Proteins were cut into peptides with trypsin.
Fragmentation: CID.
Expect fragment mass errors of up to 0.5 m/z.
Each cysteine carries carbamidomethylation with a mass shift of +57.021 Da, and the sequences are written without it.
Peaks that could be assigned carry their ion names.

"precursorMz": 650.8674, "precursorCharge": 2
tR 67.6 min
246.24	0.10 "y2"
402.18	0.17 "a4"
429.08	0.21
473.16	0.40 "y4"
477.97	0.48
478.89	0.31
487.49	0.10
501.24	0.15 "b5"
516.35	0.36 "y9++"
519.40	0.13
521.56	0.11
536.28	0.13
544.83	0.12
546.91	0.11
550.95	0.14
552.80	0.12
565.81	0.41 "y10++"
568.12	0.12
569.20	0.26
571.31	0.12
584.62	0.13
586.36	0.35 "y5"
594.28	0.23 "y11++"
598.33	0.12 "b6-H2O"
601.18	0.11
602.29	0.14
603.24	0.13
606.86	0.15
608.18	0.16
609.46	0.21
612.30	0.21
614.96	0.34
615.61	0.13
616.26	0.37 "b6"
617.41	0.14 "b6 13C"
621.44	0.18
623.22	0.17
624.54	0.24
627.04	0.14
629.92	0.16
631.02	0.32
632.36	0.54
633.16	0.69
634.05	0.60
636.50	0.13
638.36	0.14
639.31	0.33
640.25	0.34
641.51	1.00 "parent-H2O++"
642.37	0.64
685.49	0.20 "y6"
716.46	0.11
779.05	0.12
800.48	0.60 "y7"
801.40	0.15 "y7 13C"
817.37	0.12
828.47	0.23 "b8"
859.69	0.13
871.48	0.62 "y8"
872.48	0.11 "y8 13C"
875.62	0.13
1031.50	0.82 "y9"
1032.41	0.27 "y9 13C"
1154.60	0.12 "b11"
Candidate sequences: {"LGVCADVLNLVK": "99%"}
PTMs: only the fixed ones | Molecular formula: C57H101N15O17S | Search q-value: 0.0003 | Neutral mass: 1299.720 Da